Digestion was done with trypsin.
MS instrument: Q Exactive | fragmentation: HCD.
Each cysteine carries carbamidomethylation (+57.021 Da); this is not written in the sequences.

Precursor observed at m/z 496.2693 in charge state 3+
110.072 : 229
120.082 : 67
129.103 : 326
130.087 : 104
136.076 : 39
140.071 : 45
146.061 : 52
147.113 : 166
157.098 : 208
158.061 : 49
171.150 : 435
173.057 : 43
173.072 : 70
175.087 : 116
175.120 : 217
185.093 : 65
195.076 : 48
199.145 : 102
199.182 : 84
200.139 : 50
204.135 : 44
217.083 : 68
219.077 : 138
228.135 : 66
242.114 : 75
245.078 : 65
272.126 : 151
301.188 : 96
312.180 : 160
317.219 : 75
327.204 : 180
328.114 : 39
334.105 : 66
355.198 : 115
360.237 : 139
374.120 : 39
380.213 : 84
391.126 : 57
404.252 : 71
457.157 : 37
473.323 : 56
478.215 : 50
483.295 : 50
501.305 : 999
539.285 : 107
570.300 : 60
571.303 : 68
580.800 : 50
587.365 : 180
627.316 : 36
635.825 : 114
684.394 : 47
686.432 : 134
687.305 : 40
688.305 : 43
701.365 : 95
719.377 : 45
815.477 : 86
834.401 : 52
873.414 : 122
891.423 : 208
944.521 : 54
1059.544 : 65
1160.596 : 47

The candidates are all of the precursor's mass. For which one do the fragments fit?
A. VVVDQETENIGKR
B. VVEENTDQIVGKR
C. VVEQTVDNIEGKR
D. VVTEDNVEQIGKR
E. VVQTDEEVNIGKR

E, which is VVQTDEEVNIGKR. b and y ions with a match: 5 for A, 4 for B, 3 for C, 5 for D and 12 for E.

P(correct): 99%
Ions assigned: a2 = 171.150, y1 = 175.120, b2 = 199.145, b3 = 327.204, y3 = 360.237, int(DEE) = 374.120, y4 = 473.323, y10++ = 580.800, y5 = 587.365, y11-H2O++ = 635.825, y6 = 686.432, y7 = 815.477, y8 = 944.521, y9 = 1059.544, y10 = 1160.596